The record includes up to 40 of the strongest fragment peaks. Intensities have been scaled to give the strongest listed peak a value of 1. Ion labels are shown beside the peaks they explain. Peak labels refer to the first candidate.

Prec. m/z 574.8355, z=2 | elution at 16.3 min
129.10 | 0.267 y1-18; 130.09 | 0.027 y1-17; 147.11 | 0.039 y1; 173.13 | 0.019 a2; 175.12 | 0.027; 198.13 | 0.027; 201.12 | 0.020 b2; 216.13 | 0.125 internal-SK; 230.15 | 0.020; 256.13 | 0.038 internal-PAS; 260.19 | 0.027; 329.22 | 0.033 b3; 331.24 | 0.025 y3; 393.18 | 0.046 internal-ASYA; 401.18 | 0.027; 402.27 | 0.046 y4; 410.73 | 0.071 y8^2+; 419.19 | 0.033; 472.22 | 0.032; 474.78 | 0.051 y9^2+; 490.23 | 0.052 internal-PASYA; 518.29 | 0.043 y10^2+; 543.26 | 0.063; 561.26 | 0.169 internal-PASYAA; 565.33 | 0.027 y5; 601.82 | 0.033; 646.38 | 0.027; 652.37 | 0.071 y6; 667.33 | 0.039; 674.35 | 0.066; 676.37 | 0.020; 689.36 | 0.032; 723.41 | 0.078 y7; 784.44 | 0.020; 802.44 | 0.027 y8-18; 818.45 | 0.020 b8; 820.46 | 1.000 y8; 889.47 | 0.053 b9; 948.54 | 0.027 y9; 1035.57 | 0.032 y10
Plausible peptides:
1. LSKPASYAAIK	secure
Formula: C53H89N13O15
Explained intensity: 83%
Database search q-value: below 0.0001
From protein: Glyceraldehyde-3-phosphate dehydrogenase (gapdhs, A0A8C1M2M0)
Species: Cyprinus carpio
Neutral mass: 1147.656 Da

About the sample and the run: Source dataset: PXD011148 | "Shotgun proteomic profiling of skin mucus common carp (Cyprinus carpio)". In terms of species, the sample is from Cyprinus carpio. Experimental condition: material: skin mucus; treatment: Ichthyophthirius multifiliis exposure by cohabitation; time: 1 day post-exposure; group: exposed 1 day. The sample was digested using trypsin. Acquisition was done on TripleTOF 5600.